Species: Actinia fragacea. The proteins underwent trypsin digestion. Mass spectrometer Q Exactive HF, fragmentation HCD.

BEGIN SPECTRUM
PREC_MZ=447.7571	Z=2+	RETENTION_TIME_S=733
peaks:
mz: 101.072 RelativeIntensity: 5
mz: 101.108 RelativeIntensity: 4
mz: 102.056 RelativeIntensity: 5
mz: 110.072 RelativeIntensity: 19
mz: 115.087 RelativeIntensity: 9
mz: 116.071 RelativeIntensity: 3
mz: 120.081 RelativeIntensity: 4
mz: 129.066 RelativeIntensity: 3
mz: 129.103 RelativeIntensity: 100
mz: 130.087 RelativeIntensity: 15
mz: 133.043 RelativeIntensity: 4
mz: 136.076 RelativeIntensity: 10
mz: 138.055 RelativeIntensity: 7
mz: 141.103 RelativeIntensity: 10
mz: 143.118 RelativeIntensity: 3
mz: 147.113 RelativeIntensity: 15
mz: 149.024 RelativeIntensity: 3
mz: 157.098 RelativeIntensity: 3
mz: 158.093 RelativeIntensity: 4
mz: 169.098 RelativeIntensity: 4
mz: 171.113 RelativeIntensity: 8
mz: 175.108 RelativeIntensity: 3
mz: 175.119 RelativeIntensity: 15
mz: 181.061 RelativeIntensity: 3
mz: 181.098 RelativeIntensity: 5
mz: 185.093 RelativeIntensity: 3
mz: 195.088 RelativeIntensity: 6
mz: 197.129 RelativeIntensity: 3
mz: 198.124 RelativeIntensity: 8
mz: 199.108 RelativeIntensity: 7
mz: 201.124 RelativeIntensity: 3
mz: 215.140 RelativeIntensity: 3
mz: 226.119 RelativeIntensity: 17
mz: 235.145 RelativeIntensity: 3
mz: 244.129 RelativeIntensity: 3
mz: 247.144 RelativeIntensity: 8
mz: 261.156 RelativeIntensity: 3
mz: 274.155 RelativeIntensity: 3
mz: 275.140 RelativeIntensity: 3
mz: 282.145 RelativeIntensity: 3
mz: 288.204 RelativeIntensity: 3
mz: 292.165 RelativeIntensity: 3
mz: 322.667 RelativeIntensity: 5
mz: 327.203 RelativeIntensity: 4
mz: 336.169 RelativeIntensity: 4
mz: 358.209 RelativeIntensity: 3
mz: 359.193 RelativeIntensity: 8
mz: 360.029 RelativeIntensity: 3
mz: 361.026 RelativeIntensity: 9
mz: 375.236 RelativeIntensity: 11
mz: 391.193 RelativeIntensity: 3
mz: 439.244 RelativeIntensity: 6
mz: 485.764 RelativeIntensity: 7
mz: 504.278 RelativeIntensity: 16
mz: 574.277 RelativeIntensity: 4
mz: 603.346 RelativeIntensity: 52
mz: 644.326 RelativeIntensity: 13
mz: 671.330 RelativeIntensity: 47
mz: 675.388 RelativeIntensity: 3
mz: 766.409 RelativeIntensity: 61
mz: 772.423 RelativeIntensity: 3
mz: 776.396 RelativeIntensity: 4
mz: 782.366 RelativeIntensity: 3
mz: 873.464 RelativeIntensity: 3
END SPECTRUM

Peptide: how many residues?
7 amino acid residues.

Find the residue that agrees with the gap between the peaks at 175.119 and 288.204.
The step is 113.085; leucine or isoleucine (L/I) has residue mass 113.084 and matches it.

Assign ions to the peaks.
175.119 → y1 +R
288.204 → y2 +I
375.236 → y3 +S
504.278 → y4 +E
603.346 → y5 +V
766.409 → y6 +Y
292.165 → b2 +KY
158.093 → y1-NH3
358.209 → y3-NH3
244.129 → y4-NH3^2
274.155 → b2-H2O
275.140 → b2-NH3
101.108 → a1
439.244 → precursor-NH3^2
102.056 → Imm-E
136.076 → Imm-Y

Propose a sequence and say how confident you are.
- KYVESIR (prob. 99%)
Further peaks fit a co-eluting peptide: APTTPTKPSTPDK, 3+, precursor 447.57. Ions: y1 147.113, b2 169.098, y3 359.193, y6 644.326, y7 772.423, y8 873.464